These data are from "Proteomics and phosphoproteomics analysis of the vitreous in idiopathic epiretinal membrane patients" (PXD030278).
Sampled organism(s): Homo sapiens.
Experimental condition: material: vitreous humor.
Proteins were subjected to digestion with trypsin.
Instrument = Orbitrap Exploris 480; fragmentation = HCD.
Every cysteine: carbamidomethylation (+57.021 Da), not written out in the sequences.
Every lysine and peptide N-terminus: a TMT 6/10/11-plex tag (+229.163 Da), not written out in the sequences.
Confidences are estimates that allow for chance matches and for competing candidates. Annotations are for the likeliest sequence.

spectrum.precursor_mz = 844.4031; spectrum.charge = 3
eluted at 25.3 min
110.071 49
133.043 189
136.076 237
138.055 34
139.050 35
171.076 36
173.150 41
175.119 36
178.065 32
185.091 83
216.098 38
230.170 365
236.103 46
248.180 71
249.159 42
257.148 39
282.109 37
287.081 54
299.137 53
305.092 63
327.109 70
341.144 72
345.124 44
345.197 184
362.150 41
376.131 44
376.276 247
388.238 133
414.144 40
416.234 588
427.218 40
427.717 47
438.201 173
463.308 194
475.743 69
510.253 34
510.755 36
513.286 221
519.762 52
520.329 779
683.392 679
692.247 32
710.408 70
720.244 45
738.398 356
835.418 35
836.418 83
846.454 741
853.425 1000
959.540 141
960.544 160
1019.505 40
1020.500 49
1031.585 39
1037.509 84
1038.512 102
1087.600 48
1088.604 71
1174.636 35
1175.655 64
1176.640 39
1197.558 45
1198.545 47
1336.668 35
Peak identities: 376.276 (y1 +K) | 463.308 (y2 +S) | 520.329 (y3 +G) | 683.392 (y4 +Y) | 846.454 (y5 +Y) | 959.540 (y6 +L) | 1087.600 (y8 +GA) | 1174.636 (y9 +S) | 345.197 (b1 +D) | 416.234 (b2 +A) | 513.286 (b3 +P) | 738.398 (b5 +PQ) | 853.425 (b6 +D) | 1037.509 (b8 +PS) | 835.418 (b6-H2O) | 1019.505 (b8-H2O) | 388.238 (a2) | 710.408 (a5) | 185.091 (internal PS) | 216.098 (internal SGA) | 287.081 (internal CSG-H2O) | 305.092 (internal CSG) | 327.109 (internal PSC-H2O) | 341.144 (internal PQD) | 345.124 (internal PSC) | 376.131 (internal CSGA) | 438.201 (internal PPQD) | 133.043 (imm. C(cam)) | 136.076 (imm. Y) | 230.170 (tag ion) | 960.544 (y6 iso1) | 1020.500 (b8-H2O iso1) | 1038.512 (b8 iso1)
Leading candidate: DAPPQDPSCCSGALYYGSK (very strong)
Theoretical neutral mass: 2530.1874 Da
Mass error: +0.0 ppm
Bond coverage: 14 of 18
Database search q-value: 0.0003
Protein: Inter-alpha-trypsin inhibitor heavy chain H2 (ITIH2, P19823)
Location: 642-660
Precursor neutral mass: 2530.187 Da
Specificity: one end was not made by the enzyme
Order not shown by the fragments: P4-Q5, P7-S8, G12-A13